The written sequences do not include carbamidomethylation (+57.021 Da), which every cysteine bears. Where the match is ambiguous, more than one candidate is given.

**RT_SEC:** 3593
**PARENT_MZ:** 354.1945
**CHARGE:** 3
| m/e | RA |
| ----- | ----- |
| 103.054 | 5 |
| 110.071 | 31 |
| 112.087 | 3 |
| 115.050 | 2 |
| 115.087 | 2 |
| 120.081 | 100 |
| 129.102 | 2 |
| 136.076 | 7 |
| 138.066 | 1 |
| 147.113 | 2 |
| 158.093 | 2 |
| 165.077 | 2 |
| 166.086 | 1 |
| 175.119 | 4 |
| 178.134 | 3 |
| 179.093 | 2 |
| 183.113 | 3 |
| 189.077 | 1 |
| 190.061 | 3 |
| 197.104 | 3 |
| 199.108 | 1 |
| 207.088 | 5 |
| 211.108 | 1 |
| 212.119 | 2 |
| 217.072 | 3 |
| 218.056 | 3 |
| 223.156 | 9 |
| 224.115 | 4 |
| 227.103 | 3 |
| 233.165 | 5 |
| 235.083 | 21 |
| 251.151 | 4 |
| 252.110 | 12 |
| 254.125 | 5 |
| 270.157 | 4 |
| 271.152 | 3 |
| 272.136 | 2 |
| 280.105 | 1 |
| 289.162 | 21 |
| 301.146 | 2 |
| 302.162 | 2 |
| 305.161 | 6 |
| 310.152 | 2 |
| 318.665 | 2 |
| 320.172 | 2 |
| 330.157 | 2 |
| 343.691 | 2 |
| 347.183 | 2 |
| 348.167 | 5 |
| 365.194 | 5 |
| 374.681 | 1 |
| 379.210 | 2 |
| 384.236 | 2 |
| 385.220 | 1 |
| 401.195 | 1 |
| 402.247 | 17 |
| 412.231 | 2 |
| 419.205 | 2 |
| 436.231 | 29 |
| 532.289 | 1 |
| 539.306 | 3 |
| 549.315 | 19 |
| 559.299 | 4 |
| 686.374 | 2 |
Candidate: FINHIGGRF
Confidence: 99%
Modifications: none
Error: +0.3 ppm
Matched intensity: 60%
Bond coverage: 5 of 8
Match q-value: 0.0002
Protein match: Galactose-1-phosphate uridylyltransferase (galT, Q8RHC9)
Organism: Fusobacterium nucleatum
Precursor neutral mass: 1059.562 Da
Peak assignments:
110.071	immonium H
112.087	immonium R-NH3
115.050	internal GG
120.081	immonium F
166.086	y1
223.156	internal HI-CO
224.115	internal NH-CO
233.165	a2
251.151	internal HI
252.110	internal NH
271.152	internal GGR
305.161	y2-NH3
343.691	y6^2
365.194	internal INH
379.210	y3
384.236	internal IGGR
419.205	y4-NH3
436.231	y4
532.289	y5-NH3
549.315	y5
686.374	y6

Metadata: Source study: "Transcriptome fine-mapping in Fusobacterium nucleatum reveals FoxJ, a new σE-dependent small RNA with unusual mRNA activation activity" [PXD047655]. The sample analysed here came from Fusobacterium nucleatum subsp. nucleatum ATCC 23726. The sample: strain: ATCC 23726; material: cells; genome: NZ_CP028109.1. Proteins were proteolysed with trypsin. Instrument = Orbitrap Fusion; fragmentation = HCD.